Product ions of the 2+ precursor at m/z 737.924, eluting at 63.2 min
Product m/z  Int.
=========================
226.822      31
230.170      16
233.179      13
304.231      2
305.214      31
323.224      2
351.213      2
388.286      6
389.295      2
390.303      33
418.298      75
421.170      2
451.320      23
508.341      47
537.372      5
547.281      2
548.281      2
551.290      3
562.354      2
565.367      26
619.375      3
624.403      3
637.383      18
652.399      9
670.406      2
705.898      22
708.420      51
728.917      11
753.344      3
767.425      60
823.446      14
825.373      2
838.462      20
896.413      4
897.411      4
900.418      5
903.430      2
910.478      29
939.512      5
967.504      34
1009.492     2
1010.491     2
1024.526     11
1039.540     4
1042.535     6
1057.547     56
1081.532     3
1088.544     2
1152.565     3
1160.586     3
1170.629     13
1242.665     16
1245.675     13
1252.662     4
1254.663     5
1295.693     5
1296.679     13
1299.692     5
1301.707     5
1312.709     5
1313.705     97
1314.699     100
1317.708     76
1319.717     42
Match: [TMTpro]-IFSDAEGK[TMTpro] (99%)
Modifications: a TMTpro tag on the N-terminus and a TMTpro tag on K8
Explained intensity: 51%
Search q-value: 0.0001
Order taken from the database: none
Ion assignments:
b1	418.30
b4	767.43
y7	1057.55
y4	708.42
y2	508.34
b6	967.50
a1	390.30
whole tag	305.21
y6	910.48
b2	565.37
y1	451.32
b5	838.46
y3	637.38
y5	823.45
prec-H2O++	728.92
b7	1024.53
b3	652.40
a2	537.37
a6	939.51
y7-H2O	1039.54
y3-H2O	619.38
a3	624.40
int FSDA	421.17

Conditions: The digesting enzyme was trypsin. Instrument of acquisition: Orbitrap Fusion Lumos.